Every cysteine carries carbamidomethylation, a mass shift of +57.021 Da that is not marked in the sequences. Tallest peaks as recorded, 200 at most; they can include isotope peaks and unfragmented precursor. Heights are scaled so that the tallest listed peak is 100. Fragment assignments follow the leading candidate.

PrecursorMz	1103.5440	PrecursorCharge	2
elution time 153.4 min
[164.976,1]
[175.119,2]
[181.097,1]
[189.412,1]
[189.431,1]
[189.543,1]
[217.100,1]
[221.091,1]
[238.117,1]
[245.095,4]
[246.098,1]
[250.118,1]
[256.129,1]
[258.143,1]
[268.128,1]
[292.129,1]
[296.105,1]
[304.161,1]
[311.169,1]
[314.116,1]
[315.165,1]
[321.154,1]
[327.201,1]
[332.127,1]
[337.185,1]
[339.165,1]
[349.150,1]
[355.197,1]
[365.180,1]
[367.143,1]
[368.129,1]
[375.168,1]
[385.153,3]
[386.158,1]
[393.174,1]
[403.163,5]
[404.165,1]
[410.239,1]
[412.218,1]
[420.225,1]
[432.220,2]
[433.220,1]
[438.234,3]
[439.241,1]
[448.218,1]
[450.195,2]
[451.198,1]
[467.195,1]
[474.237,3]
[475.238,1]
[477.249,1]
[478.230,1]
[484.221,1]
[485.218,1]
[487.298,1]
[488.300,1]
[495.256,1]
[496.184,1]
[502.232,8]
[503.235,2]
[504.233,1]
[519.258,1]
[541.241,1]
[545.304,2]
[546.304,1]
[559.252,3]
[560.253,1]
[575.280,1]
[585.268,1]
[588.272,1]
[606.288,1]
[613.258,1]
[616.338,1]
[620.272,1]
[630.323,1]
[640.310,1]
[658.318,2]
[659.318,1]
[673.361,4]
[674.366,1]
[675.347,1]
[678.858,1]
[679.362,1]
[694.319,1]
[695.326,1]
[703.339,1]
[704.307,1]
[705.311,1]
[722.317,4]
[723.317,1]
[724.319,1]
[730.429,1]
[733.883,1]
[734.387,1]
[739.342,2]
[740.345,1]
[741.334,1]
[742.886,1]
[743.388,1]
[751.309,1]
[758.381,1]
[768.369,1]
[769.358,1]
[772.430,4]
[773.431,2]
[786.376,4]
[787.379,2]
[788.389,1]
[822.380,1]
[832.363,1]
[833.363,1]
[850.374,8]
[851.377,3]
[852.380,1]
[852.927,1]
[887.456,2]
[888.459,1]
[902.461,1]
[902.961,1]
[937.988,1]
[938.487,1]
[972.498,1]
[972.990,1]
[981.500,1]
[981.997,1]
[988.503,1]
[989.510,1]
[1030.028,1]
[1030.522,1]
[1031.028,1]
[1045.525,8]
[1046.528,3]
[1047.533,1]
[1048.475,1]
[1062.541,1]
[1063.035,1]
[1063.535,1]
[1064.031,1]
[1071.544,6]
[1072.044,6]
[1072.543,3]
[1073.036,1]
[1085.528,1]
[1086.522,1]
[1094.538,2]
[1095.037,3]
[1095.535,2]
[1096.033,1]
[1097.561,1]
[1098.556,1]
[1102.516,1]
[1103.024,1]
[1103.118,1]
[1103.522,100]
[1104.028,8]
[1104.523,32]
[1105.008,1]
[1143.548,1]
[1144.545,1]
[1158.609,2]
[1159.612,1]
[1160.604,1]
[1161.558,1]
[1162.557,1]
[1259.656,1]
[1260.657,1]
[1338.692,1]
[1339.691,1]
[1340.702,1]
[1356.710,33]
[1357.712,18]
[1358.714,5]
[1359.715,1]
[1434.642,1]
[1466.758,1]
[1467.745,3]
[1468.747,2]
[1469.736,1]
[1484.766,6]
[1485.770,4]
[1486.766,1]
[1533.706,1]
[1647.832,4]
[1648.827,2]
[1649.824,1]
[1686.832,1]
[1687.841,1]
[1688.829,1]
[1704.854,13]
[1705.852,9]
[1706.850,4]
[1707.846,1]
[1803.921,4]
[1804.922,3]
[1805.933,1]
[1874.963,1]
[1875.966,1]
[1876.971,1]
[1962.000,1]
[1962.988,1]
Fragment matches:
- y1 +R, 175.119
- y2 +E, 304.161
- y3 +Q, 432.220
- y4 +L, 545.304
- y5 +A, 616.338
- y6 +G, 673.361
- y7 +V, 772.430
- y8 +D, 887.456
- y9 +T, 988.503
- y10 +G, 1045.525
- y11 +L, 1158.609
- y12 +T, 1259.656
- y13 +P, 1356.710
- y13^2+, 678.858
- y14 +Q, 1484.766
- y14^2+, 742.886
- y15 +Y, 1647.832
- y16 +G, 1704.854
- y16^2+, 852.927
- y17 +V, 1803.921
- y17^2+, 902.461
- y18 +A, 1874.963
- y18^2+, 937.988
- y19 +S, 1962.000
- y19^2+, 981.500
- y20^2+ +P, 1030.028
- b2 +M[+15.9949]P, 245.095
- b3 +S, 332.127
- b4 +A, 403.163
- b5 +V, 502.232
- b6 +G, 559.252
- b7 +Y, 722.317
- b8 +Q, 850.374
- b10 +PT, 1048.475
- b11 +L, 1161.558
- b14 +GTD, 1434.642
- y13-18, 1338.692
- y14-18, 1466.758
- y14-17, 1467.745
- y14-18^2+, 733.883
- y16-18, 1686.832
- y19-18^2+, 972.498
- b2-64, 181.097
- b3-64, 268.128
- b3-18, 314.116
- b4-64, 339.165
- b4-18, 385.153
- b5-64, 438.234
- b5-18, 484.221
- b6-64, 495.256
- b6-18, 541.241
- b7-64, 658.318
- b7-18, 704.307
- b8-64, 786.376
- b8-18, 832.363
- b11-64, 1097.561
- b11-18, 1143.548
- a2, 217.100
- a4, 375.168
- a5, 474.237
- a7, 694.319
- a8, 822.380
- precursor-64^2+, 1071.544
- precursor-18^2+, 1094.538
- internal-GY, 221.091
- internal-PSA-18, 238.117
- internal-PSA, 256.129
- internal-SAV, 258.143
- internal-YQ, 292.129
- internal-SAVG, 315.165
- internal-GYQ, 349.150
- internal-PSAV, 355.197
- internal-PSAVG, 412.218
- internal-VGYQ, 448.218
- internal-PSAVGY, 575.280
- b2 isotope, 246.098
- b4-18 isotope, 386.158
- b4 isotope, 404.165
- y3 isotope, 433.220
- b5-64 isotope, 439.241
- a5 isotope, 475.238
- b5 isotope, 503.235
- b5 2nd isotope, 504.233
- y4 isotope, 546.304
- b6 isotope, 560.253
- b7-64 isotope, 659.318
- y6 isotope, 674.366
- y13^2+ isotope, 679.362
- a7 isotope, 695.326
- b7-18 isotope, 705.311
- b7 isotope, 723.317
- b7 2nd isotope, 724.319
- y14-18^2+ isotope, 734.387
- y14^2+ isotope, 743.388
- y7 isotope, 773.431
- b8-64 isotope, 787.379
- b8-64 2nd isotope, 788.389
- b8-18 isotope, 833.363
- b8 isotope, 851.377
- b8 2nd isotope, 852.380
- y8 isotope, 888.459
- y17^2+ isotope, 902.961
- y18^2+ isotope, 938.487
- y19^2+ isotope, 981.997
- y9 isotope, 989.510
- y20^2+ isotope, 1030.522
- y20^2+ 2nd isotope, 1031.028
- y10 isotope, 1046.528
- y10 2nd isotope, 1047.533
- precursor-64^2+ isotope, 1072.044
- precursor-64^2+ 2nd isotope, 1072.543
- precursor-64^2+ 3rd isotope, 1073.036
- precursor-18^2+ isotope, 1095.037
- precursor-18^2+ 2nd isotope, 1095.535
- precursor-18^2+ 3rd isotope, 1096.033
- b11-64 isotope, 1098.556
- b11-18 isotope, 1144.545
- y11 isotope, 1159.612
- b11 isotope, 1162.557
- y12 isotope, 1260.657
- y13-18 isotope, 1339.691
- y13-18 2nd isotope, 1340.702
- y13 isotope, 1357.712
- y13 2nd isotope, 1358.714
- y13 3rd isotope, 1359.715
- y14-17 isotope, 1468.747
- y14 isotope, 1485.770
- y14 2nd isotope, 1486.766
- y15 isotope, 1648.827
- y15 2nd isotope, 1649.824
- y16 isotope, 1705.852
- y16 2nd isotope, 1706.850
- y16 3rd isotope, 1707.846
- y17 isotope, 1804.922
- y17 2nd isotope, 1805.933
- y18 isotope, 1875.966
- y18 2nd isotope, 1876.971
- y19 isotope, 1962.988
Candidate: M[+15.9949]PSAVGYQPTLGTDVGALQER
Reliability: 99%
Calculated monoisotopic mass: 2205.0736 Da
Explained intensity: 62%
Bonds covered: 20 of 20
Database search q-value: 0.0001
Observed mass: 2205.073 Da
Stretches of unproven order: none

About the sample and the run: The sample: organism: Synechococcus; treatment: cyanophage infection. The digest was prepared with trypsin. Recorded with HCD fragmentation (instrument: Q Exactive).